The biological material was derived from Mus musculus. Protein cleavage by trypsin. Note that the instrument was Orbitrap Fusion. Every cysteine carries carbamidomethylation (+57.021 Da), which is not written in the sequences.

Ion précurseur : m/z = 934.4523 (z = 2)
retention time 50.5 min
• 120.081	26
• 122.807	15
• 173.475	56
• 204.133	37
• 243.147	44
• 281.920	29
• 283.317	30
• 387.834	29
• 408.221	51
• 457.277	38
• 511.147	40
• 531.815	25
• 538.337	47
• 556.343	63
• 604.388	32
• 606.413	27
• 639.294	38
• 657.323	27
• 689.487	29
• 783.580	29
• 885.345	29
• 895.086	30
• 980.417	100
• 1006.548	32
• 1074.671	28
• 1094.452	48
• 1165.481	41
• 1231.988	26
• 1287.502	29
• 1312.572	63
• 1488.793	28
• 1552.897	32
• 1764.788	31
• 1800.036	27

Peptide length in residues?
A total of 17 residues.

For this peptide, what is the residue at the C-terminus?
Lysine (K).

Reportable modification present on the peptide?
No modification to report.

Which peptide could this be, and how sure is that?
  ITNKVFANPEDCAGFGK - 99%

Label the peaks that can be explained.
Imm-F 120.081
y2 204.133
NK internal 243.147
y4 408.221
b4 457.277
b5-H2O 538.337
b5 556.343
y6 639.294
y9 980.417
y10 1094.452
y11 1165.481
y12 1312.572

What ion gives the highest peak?
Ion y9 is the peak at m/z 980.417: the last 9 residues (PEDCAGFGK), charge 1+.

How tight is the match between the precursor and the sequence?
The theoretical value, m/z 934.4540, yields a relative error of -1.8 ppm.

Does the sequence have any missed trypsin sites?
The missed-cleavage count is 1, with no cut after K4.

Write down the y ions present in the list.
y2, y4, y6, y9, y10, y11 and y12.